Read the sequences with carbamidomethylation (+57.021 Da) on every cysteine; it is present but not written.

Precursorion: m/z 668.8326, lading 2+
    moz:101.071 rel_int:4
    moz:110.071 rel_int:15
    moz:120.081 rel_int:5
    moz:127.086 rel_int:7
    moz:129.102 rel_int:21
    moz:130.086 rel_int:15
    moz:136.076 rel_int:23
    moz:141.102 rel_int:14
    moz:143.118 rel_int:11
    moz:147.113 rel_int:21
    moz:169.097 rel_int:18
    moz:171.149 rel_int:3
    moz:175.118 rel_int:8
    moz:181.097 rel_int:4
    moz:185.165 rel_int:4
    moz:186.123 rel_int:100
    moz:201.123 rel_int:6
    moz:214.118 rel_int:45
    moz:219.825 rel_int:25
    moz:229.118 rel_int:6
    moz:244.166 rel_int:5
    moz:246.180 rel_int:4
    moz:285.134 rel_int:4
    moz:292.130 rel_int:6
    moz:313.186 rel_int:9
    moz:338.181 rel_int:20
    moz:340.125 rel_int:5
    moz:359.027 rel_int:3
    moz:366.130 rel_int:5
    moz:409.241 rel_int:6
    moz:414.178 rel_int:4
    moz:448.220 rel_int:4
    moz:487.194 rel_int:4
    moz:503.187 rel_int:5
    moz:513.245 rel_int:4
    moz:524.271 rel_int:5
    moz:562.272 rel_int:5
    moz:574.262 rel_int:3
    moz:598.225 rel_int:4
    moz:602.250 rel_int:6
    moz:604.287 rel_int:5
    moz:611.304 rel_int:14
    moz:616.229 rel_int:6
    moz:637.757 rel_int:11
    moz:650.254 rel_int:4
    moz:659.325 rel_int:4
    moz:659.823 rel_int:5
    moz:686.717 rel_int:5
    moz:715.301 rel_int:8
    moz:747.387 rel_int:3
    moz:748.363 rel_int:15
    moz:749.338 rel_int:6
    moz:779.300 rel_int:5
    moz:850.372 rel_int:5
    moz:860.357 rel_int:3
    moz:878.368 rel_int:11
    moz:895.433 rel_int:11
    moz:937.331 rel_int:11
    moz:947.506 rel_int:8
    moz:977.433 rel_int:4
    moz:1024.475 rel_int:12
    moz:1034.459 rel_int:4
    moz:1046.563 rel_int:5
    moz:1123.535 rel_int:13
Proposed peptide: NVVEFHSDYVK
Confidence: firm
Competing matches: none
Precursor mass error: +3.5 ppm
Matched intensity: 60%
Bond coverage: 9 of 10
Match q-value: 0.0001
Protein's organism: Saccharomyces cerevisiae
Measured neutral mass: 1335.651 Da
Fragment annotation: [(147.11, "y1"), (246.18, "y2"), (409.24, "y3"), (524.27, "y4"), (611.30, "y5"), (748.36, "y6"), (895.43, "y7"), (448.22, "y7^2"), (1024.48, "y8"), (1123.54, "y9"), (562.27, "y9^2"), (214.12, "b2"), (313.19, "b3"), (129.10, "y1-H2O"), (130.09, "y1-NH3"), (186.12, "a2"), (659.82, "parent-H2O^2"), (201.12, "int. VE-CO"), (229.12, "int. VE"), (285.13, "int. FH"), (340.13, "int. HSD"), (366.13, "int. SDY"), (414.18, "int. EFH"), (487.19, "int. FHSD"), (503.19, "int. HSDY"), (513.25, "int. VEFH"), (110.07, "H immonium"), (120.08, "F immonium"), (136.08, "Y immonium")]

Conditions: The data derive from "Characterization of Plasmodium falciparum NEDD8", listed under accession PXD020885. The sample under study is from Saccharomyces cerevisiae. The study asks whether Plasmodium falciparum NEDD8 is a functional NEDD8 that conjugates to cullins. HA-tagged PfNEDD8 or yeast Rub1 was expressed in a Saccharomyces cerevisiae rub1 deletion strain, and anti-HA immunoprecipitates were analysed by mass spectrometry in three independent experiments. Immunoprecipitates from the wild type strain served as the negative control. Experimental condition: strain: BY4741; material: anti-HA immunoprecipitate of cell lysate; genotype: rub1 deletion expressing HA-tagged yeast Rub1; treatment: anti-HA immunoprecipitation; medium: YPD; extract: in-gel tryptic digest. The digestion used trypsin. MS2 spectra: HCD, acquired on Q Exactive HF.